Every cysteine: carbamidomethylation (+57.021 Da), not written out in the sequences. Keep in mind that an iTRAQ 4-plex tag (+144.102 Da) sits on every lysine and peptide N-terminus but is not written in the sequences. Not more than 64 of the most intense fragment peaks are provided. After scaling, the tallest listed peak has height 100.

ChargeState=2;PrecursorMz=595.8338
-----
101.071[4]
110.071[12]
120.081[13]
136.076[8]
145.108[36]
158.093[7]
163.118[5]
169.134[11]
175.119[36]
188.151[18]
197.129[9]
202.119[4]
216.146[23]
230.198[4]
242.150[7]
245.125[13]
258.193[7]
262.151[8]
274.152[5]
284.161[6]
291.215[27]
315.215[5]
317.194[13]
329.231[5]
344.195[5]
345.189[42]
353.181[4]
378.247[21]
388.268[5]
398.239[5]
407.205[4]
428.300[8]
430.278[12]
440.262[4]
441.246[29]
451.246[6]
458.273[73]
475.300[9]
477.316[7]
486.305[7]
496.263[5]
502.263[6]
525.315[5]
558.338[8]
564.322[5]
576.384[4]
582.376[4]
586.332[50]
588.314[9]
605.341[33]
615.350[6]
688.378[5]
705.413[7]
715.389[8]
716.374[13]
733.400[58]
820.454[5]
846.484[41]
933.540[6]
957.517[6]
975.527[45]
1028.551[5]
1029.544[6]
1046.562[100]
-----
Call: AELQFPVSR (prob. 0.99)
Modifications: only the fixed ones
Monoisotopic mass: 1189.6577 Da
Precursor mass error: -3.9 ppm
Share of listed intensity explained: 66%
Bonds covered: 7 of 8
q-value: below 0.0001
Annotated peaks: 101.071: imm(Q); 120.081: imm(F); 145.108: cleaved tag; 158.093: y1-NH3; 169.134: PV-CO internal; 175.119: y1; 188.151: a1; 197.129: PV internal; 216.146: b1; 242.150: LQ internal; 245.125: y2-NH3; 262.151: y2; 284.161: PVS internal; 317.194: a2; 344.195: y3-NH3; 345.189: b2; 430.278: a3; 440.262: b3-H2O; 441.246: y4-NH3; 458.273: b3; 558.338: a4; 586.332: b4; 588.314: y5-NH3; 605.341: y5; 715.389: b5-H2O; 716.374: b5-NH3; 733.400: b5; 846.484: y7; 957.517: y8-H2O; 975.527: y8

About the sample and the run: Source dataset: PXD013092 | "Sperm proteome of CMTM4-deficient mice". The biological material was derived from Mus musculus. Sample details: material: sperm; itraq mix: Cmtm4 knockout and wild type. Digestion: trypsin. Measurements were performed with Q Exactive as the instrument.